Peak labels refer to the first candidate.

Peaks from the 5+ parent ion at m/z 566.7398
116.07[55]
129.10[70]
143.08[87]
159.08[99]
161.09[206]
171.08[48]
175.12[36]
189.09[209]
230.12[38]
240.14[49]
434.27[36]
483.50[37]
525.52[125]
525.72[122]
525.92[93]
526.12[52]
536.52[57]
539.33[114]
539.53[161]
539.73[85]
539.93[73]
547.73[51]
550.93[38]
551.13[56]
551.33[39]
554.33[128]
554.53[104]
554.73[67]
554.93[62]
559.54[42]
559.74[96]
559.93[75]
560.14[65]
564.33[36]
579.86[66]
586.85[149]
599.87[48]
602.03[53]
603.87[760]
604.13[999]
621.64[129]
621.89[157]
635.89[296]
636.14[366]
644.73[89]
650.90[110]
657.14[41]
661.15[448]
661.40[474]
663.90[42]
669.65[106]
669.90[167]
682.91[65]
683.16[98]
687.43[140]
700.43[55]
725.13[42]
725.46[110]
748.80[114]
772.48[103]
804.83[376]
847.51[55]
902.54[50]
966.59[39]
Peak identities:
y1 +R	175.12
y10^2+	586.85
y11^2+ +K	650.90
y11^3+	434.27
y12^2+ +V	700.43
y14^3+ +YQ	564.33
y15^2+ +L	902.54
y15^3+	602.03
y16^2+ +K	966.59
y16^3+	644.73
y17^3+ +K	687.43
y18^3+ +I	725.13
y19^3+ +A	748.80
y20^3+ +A	772.48
y21^3+ +P	804.83
y23^3+ +GA	847.51
b2 +TS	189.09
y4-NH3^2+	230.12
b2-H2O	171.08
a2	161.09
int. APA	240.14
Proposed peptides:
* TSTGAPAAIKKLYQVKGKKNIRATER: 0.99
Elemental formula: C124H217N39O36
Explained intensity: 24%
From protein: Macrophage-capping protein (CAPG, P40121)
Protein positions: 128-153
Organism: Homo sapiens
Precursor neutral mass: 2828.663 Da

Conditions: Material from Homo sapiens was analysed. The protease here was trypsin. Fragmentation by HCD.